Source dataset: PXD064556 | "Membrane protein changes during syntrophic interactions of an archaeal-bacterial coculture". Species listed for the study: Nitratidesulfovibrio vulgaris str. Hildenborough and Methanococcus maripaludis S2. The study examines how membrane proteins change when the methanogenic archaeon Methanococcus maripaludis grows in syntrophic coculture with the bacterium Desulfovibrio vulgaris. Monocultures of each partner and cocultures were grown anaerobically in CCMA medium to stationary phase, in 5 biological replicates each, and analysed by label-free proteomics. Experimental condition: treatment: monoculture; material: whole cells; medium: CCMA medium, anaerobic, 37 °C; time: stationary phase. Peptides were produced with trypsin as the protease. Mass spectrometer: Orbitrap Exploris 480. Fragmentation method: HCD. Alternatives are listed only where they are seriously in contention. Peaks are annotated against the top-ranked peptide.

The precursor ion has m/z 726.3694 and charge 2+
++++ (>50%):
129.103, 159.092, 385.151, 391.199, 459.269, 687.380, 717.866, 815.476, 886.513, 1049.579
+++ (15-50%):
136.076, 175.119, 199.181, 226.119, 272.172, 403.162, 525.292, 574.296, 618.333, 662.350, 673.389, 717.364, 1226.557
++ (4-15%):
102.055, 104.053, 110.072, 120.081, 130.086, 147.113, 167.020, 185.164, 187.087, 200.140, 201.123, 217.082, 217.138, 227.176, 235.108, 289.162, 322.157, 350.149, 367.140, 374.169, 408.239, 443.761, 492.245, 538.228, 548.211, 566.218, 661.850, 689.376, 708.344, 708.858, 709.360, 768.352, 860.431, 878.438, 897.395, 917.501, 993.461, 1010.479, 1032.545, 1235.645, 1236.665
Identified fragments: a1 = 102.055, Imm-Y = 136.076, Imm-W = 159.092, y1 = 175.119, internal AK = 200.140, b2 = 217.082, internal YA = 235.108, y2 = 289.162, internal WY-CO = 322.157, internal WY = 350.149, b3-H2O = 385.151, b3 = 403.162, y7^2 = 408.239, y8^2 = 443.761, y4 = 459.269, y9^2 = 525.292, b4-H2O = 548.211, y5 = 574.296, y10^2 = 618.333, y11^2 = 661.850, y11^2 isotope = 662.350, y6 = 687.380, precursor-H2O^2 = 717.364, precursor-H2O^2 isotope = 717.866, y7 = 815.476, b7-H2O = 860.431, b7 = 878.438, y8 = 886.513, b8 = 993.461, y9-NH3 = 1032.545, y9 = 1049.579, y10 = 1235.645
Leading candidate: ESWYAKLDAVNR
Reliability: near certain
Mods: none; Elemental formula: C65H98N18O20; Calculated mass: 1450.7205 Da; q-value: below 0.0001; Measured neutral mass: 1450.724 Da; Stretches of unproven order: A9-V10